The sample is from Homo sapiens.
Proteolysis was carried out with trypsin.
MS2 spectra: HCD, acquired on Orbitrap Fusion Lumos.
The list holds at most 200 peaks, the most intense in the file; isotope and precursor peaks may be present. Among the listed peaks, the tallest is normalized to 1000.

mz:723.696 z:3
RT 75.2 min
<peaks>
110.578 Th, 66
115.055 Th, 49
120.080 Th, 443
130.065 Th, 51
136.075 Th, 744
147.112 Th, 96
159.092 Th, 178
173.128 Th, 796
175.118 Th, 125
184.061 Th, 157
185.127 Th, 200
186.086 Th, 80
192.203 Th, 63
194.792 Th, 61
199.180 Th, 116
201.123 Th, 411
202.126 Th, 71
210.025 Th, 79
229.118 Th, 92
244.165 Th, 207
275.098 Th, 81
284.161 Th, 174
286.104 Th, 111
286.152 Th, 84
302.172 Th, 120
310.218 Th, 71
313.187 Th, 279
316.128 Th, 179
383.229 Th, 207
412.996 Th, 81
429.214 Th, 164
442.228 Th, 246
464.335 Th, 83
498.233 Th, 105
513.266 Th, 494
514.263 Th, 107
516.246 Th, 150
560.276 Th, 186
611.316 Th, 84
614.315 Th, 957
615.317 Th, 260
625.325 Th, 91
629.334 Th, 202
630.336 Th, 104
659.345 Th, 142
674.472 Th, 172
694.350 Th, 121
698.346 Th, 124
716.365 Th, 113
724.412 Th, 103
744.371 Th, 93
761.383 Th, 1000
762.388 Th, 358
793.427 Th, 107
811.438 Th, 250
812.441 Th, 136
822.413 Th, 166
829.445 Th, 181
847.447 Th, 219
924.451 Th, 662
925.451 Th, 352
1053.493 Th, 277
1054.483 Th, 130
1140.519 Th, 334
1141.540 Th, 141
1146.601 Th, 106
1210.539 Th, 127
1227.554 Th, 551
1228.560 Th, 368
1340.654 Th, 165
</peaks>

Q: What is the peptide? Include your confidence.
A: TVTVWELISSEYFTAEQR(+10)
Confidence: 0.99

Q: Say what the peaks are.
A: y6 (761.383), y5 (614.315), a2 (173.128), immonium Y (136.075), y7 (924.451), y10 (1227.554), y4 (513.266), immonium F (120.080), b2 (201.123), y10+i (1228.560), y6+i (762.388), y7+i (925.451), y9 (1140.519), y2 (313.187), y8 (1053.493), y5+i (615.317), b7-H2O (811.438), y3 (442.228), b4-H2O (383.229), y1 (185.127), b7 (829.445), internal WE (316.128), immonium W (159.092), b3-H2O (284.161), y11 (1340.654), internal WEL (429.214), internal TVWE (516.246), b7-H2O+i (812.441), y10-NH3 (1210.539), b6-H2O (698.346), b3 (302.172), b6 (716.365), b2+i (202.126)